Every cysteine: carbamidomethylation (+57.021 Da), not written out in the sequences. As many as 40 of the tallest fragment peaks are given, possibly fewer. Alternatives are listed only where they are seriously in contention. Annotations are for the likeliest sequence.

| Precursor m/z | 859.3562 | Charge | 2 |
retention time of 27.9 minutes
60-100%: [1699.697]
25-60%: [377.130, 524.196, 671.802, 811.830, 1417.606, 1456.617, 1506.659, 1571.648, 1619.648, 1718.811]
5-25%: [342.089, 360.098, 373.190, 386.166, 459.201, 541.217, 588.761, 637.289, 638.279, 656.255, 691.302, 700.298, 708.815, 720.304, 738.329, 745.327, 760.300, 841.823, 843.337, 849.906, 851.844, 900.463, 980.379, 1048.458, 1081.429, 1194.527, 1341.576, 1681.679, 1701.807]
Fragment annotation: y3-NH3 (360.098); y3 (377.130); int(HGYT) (459.201); y4 (524.196); b10^2 (541.217); b11-H2O^2 (588.761); y5 (637.289); y12-NH3^2 (700.298); y12^2 (708.815); y6 (738.329); b7 (760.300); b9 (980.379); b10 (1081.429); b11 (1194.527); b12 (1341.576); b13 (1456.617); y14-NH3 (1571.648)
ID: EGDPHSHGYTLFDNE (very high, 99%)
Modified residues: none
Precursor mass error: -2.2 ppm
Bond coverage: 7 of 14
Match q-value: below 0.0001
From protein: Transketolase (CCNA_03735, A0A0H3CFS6)
Residues: 252-266
Measured neutral mass: 1716.698 Da
Peptide ends: one end was not made by the enzyme

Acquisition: The sample was taken from Caulobacter vibrioides NA1000. Experimental condition: strain: NA1000; medium: PYE. Digest: trypsin. Which instrument? timsTOF Pro.